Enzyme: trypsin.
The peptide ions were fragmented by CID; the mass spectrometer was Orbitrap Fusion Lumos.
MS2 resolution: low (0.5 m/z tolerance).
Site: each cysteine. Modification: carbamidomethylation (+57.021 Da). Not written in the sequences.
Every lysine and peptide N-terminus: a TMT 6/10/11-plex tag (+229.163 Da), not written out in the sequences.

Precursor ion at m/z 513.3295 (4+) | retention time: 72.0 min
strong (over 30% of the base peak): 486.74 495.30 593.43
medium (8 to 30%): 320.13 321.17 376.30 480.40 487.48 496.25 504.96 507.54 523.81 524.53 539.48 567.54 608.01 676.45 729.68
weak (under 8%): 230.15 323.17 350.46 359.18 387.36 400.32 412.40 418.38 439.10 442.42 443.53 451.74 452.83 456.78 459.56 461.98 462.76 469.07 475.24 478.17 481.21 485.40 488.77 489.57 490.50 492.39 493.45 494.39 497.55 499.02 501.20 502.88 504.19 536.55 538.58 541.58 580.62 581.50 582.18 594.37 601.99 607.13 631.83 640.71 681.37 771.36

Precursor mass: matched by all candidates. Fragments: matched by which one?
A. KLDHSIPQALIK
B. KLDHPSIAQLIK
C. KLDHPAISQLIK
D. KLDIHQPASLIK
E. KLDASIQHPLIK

E

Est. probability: 99%
Peak annotations: y1 +K (376.30), y7^2 (539.48), b5^2 (487.48), b7^2 +IQ (608.01)